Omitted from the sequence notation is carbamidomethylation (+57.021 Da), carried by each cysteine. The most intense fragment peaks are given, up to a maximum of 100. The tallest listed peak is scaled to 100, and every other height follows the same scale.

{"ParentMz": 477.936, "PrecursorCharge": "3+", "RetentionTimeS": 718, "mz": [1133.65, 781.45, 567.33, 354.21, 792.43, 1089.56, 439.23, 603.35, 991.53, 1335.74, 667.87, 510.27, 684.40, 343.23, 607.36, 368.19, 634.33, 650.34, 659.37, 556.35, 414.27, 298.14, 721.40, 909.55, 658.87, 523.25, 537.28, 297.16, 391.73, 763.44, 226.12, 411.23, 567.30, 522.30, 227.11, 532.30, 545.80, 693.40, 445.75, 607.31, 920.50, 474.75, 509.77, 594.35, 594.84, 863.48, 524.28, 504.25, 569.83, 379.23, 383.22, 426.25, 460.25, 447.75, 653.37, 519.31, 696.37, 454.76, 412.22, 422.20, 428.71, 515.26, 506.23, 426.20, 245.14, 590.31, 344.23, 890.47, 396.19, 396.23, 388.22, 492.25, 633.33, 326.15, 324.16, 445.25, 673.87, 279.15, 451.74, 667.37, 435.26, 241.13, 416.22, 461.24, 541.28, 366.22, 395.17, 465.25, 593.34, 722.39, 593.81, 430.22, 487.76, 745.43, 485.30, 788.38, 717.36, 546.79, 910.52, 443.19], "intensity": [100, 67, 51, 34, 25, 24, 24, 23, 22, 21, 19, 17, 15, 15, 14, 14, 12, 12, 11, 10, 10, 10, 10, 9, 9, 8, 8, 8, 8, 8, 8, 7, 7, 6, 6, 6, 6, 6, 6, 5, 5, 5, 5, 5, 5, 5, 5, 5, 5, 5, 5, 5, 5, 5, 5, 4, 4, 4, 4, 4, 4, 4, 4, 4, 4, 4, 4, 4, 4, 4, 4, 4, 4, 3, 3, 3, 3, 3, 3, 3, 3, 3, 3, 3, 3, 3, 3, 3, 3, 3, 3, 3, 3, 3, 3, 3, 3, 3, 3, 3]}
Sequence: PEAPQKPQAAAPVK
How sure: high, 99%
Modifications: none
Elemental formula: C64H106N18O19
Matched intensity: 41%
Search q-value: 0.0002
Organism: Akkermansia muciniphila
Observed mass: 1430.786 Da
Cleavage: one end was not made by the enzyme
Order not fixed by the main ion series: V13-K14
Interpreted peaks:
- b2, 227.11
- int. APQ, 297.16
- b3, 298.14
- y3, 343.23
- int. PQK, 354.21
- int. PQAA, 368.19
- y4, 414.27
- int. EAPQ, 426.20
- b8-17^2, 430.22
- int. PQAAA, 439.23
- b9-18^2, 465.25
- y5, 485.30
- b5-17, 506.23
- b10^2, 509.77
- y10^2, 519.31
- b5, 523.25
- y6, 556.35
- b12^2, 593.81
- y12-17^2, 594.84
- y12^2, 603.35
- b6-18, 633.33
- b6-17, 634.33
- y13-18^2, 658.87
- y13-17^2, 659.37
- y7-17, 667.37
- y13^2, 667.87
- y7, 684.40
- y8, 781.45
- y9, 909.55
- b11, 1089.56

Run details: The sample is from Akkermansia muciniphila ATCC BAA-835. Conditions of this sample: strain: ATCC BAA-835; treatment: monoculture; medium: BHI base medium; material: cell pellet; time: 24 h. Cleaved with trypsin. MS instrument: timsTOF Pro.